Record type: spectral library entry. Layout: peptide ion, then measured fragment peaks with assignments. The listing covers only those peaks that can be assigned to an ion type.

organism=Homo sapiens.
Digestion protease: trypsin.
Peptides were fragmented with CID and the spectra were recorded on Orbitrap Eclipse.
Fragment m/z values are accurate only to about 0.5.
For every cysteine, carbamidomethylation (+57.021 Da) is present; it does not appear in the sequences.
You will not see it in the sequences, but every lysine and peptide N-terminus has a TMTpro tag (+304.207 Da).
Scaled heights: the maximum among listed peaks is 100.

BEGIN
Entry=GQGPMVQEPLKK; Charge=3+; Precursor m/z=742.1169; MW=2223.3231
m/z;Intensität;Zuordnung
442.39;7.32;y2^2+
451.34;24.14;y1
452.30;5.09;y1 iso1
490.33;9.74;b2
547.50;100.00;y4^2+ or b3
566.46;8.08;b8^2+
612.03;17.96;y5^2+
676.13;14.26;y6^2+
775.43;17.00;b5
776.49;6.33;b5 iso1
839.69;7.99;y9^2+
868.21;16.67;y10^2+
874.45;19.03;b6
875.47;8.48;b6 iso1
883.66;9.31;y2
887.68;36.40;b11^2+
996.81;9.80;y3
1002.54;12.99;b7
1093.78;27.21;y4
1094.77;12.33;y4 iso1
1131.59;32.07;b8
1132.60;15.50;b8 iso1
1323.76;5.24;b10-H2O
END
ID confidence: 0.99

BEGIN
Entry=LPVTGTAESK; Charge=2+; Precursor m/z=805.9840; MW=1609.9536
m/z;Intensität;Zuordnung
390.35;13.37;a1
418.27;45.83;b1
419.25;3.33;b1 iso1
451.33;4.60;y1
538.36;10.80;y2
586.37;1.90;a3
614.41;10.71;b3
615.38;2.03;b3 iso1
649.43;2.70;y3-H2O
667.46;4.86;y3
715.49;4.43;b4
738.42;5.18;y4
772.54;7.87;b5
797.10;6.28;prec-H2O^2+
839.53;5.76;y5
840.53;2.95;y5 iso1
873.62;2.50;b6
896.52;9.56;y6
944.56;3.16;b7
997.56;14.89;y7
998.63;2.41;y7 iso1
1073.66;6.91;b8
1160.53;3.28;b9
1175.69;4.54;y9-H2O
1193.71;100.00;y9
1194.72;21.41;y9 iso1
END
ID confidence: 0.99

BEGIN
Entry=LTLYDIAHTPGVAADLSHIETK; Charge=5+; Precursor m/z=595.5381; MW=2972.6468
m/z;Intensität;Zuordnung
451.37;8.62;y1
466.39;4.39;y5^2+
566.46;18.25;y7^2+
624.01;63.48;y8^2+
632.39;21.25;b3
659.53;56.35;y9^2+
667.09;8.53;b9^2+
695.07;28.61;y10^2+
744.08;43.36;b11^2+
781.71;14.36;y19^3+
793.63;100.00;b12^2+
829.21;48.66;b13^2+
864.62;4.39;b14^2+
910.52;4.44;b5
922.19;17.61;b15^2+
END
ID confidence: 0.99

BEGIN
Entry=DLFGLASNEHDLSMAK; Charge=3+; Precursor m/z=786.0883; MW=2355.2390
m/z;Intensität;Zuordnung
451.37;26.78;y1
522.37;26.56;y2
626.60;20.80;b9^2+
653.38;29.96;y3
680.54;13.00;b3
694.77;17.27;b10^2+
740.46;47.12;y4
741.54;10.35;y4 iso1
752.54;100.00;b11^2+
809.11;42.31;b12^2+
850.62;11.93;b5
852.58;29.83;b13^2+
853.48;29.25;y5
854.48;10.83;y5 iso1
944.58;8.40;b15-H2O^2+
953.64;33.11;b15^2+
968.66;30.98;y6
969.70;15.21;y6 iso1
1251.66;17.24;b9
END
ID confidence: 0.99

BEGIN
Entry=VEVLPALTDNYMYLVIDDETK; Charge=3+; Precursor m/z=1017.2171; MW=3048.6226
m/z;Intensität;Zuordnung
451.36;27.93;y1
452.34;6.57;y1 iso1
552.32;26.17;y2
553.41;9.52;y2 iso1
632.46;12.57;b3
681.45;9.53;y3
745.50;48.29;b4
746.52;24.06;b4 iso1
760.69;81.20;b11^2+
778.42;5.34;y4-H2O
796.46;20.78;y4
797.44;10.23;y4 iso1
826.22;44.92;b12^2+
847.48;9.22;y11^2+
893.48;9.72;y5-H2O
907.80;100.00;b13^2+
911.52;50.20;y5
912.51;22.80;y5 iso1
964.37;74.12;b14^2+
1006.58;8.18;y6-H2O
1024.62;6.95;y6
1026.63;12.28;b7
1123.69;19.58;y7
1124.73;16.50;y7 iso1
1236.78;9.84;y8
1237.76;5.18;y8 iso1
END
ID confidence: 0.99